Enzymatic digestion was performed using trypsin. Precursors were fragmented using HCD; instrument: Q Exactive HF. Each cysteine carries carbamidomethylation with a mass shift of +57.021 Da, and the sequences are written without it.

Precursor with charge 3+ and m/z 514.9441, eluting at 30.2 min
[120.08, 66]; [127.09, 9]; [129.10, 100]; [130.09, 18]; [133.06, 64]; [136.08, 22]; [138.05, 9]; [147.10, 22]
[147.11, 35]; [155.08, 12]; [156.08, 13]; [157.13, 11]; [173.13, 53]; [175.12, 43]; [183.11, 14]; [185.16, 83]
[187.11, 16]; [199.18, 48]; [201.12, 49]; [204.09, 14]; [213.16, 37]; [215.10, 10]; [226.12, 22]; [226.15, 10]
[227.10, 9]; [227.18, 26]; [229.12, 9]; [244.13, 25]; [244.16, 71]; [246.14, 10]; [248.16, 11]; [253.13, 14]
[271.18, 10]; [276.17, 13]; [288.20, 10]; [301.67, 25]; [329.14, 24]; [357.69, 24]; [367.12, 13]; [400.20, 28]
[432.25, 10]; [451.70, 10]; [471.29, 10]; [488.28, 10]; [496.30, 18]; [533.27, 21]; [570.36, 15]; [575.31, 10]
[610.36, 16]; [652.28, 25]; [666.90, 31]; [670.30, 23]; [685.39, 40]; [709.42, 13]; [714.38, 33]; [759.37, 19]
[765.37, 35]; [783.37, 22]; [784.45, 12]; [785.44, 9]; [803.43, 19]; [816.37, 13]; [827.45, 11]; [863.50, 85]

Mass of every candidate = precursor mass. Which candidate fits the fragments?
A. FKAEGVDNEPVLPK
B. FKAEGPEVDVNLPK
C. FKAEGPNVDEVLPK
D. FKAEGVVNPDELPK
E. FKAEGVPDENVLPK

Candidate B. Number of matched b and y ions: 4 for A, 9 for B, 4 for C, 4 for D and 5 for E.

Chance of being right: 99%
Peak labels: y(1)+ at 147.11 | y(2)+ at 244.16 | y(4)+ at 471.29 | y(5)+ at 570.36 | y(6)+ at 685.39 | y(7)+ at 784.45 | b(2)+ at 276.17 | b(5)+ at 533.27 | b(7)+ at 759.37 | y(1)-H2O+ at 129.10 | y(1)-NH3+ at 130.09 | y(2)-H2O+ at 226.15 | F immonium at 120.08